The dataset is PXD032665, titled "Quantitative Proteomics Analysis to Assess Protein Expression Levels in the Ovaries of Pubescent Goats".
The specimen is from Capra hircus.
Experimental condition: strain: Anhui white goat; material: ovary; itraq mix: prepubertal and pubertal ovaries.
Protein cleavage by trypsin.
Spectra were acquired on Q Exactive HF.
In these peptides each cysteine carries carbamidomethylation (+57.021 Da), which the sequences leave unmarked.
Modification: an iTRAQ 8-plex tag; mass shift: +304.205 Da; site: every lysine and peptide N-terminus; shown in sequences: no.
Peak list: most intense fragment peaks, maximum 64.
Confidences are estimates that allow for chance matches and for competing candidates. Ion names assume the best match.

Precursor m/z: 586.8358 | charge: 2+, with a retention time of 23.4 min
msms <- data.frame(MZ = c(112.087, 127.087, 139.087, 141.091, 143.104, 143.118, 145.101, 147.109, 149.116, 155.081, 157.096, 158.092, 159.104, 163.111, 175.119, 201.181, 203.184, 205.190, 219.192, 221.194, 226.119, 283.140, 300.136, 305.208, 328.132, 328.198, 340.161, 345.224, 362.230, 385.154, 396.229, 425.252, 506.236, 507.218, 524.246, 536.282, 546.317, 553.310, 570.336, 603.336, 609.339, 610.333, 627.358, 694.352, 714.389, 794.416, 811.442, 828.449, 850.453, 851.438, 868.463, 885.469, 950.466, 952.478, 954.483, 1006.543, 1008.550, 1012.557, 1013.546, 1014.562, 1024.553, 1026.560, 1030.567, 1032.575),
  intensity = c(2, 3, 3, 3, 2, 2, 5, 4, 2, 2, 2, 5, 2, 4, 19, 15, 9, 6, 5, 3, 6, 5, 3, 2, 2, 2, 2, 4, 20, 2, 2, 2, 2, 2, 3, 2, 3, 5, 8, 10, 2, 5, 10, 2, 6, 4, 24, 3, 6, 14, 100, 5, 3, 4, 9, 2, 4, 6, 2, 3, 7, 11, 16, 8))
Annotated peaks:
| m/z | ion |
|---|---|
| 175.119 | y1 +R |
| 345.224 | y3 +GI |
| 570.336 | y5 +PQ |
| 627.358 | y6 +G |
| 714.389 | y7 +S |
| 811.442 | y8 +P |
| 362.230 | b1 +G |
| 546.317 | b3 +PS |
| 603.336 | b4 +G |
| 828.449 | b6 +PQ |
| 885.469 | b7 +G |
| 158.092 | y1-NH3 |
| 328.198 | y3-NH3 |
| 553.310 | y5-NH3 |
| 610.333 | y6-NH3 |
| 794.416 | y8-NH3 |
| 127.087 | internal-GP-CO |
| 155.081 | internal-GP |
| 226.119 | internal-PQ |
| 283.140 | internal-GPQ |
| 340.161 | internal-GPQG |
| 524.246 | internal-PSGPQG |
| 112.087 | imm. R-NH3 |
Ranking:
#1 GPSGPQGIR: 99%
Formula: C43[13C]7H85N16[15N]O15; Theoretical neutral mass: 1171.6616 Da; Mass error: -3.9 ppm; Intensity explained: 35%; Cleavages seen: 7 of 8; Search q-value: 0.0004